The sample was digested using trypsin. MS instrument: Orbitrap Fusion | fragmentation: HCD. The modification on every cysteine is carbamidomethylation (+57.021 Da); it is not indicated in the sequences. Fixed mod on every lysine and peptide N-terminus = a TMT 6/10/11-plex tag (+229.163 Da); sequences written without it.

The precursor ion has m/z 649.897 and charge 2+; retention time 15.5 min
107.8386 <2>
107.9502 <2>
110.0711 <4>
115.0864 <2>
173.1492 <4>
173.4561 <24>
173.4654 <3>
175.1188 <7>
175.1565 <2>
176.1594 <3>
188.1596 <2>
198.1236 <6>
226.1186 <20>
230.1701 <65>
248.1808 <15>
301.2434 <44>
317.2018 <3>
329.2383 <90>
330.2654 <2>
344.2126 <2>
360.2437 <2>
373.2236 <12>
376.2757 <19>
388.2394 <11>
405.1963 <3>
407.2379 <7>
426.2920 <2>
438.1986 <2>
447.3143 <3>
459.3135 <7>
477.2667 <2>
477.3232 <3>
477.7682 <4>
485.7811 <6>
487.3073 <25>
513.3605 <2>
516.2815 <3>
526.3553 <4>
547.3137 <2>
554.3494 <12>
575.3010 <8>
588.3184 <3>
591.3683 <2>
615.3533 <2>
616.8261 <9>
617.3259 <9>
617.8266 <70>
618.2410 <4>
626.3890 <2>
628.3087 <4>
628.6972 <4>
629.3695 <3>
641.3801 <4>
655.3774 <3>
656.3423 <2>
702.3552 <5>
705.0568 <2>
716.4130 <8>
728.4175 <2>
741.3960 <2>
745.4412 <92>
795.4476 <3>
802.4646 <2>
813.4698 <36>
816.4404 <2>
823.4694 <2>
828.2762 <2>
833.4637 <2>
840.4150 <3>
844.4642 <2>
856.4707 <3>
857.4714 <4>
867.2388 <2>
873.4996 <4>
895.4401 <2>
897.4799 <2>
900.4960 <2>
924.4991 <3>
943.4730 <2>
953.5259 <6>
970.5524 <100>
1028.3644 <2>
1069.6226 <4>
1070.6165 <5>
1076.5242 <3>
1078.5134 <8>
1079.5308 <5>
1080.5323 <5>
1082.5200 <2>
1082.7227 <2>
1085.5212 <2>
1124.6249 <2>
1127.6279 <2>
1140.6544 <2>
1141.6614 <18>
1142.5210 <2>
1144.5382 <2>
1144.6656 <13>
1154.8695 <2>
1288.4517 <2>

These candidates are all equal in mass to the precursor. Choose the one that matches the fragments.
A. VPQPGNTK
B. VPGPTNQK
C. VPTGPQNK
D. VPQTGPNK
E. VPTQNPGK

Option A: VPQPGNTK. b and y ion matches: 11 for A, 7 for B, 6 for C, 9 for D and 6 for E.

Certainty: 95%
Fragment annotation: PQ-CO internal (198.1236), PQ internal (226.1186), cleaved tag (230.1701), a1 (301.2434), b1 (329.2383), y5++ (373.2236), y1 (376.2757), b2 (426.2920), y2-H2O (459.3135), y7-NH3++ (477.2667), y2 (477.3232), y7++ (485.7811), a3 (526.3553), b3 (554.3494), y3 (591.3683), parent-NH3++ (641.3801), y5-NH3 (728.4175), y5 (745.4412), y6-NH3 (856.4707), y6 (873.4996), y7-NH3 (953.5259), y7 (970.5524)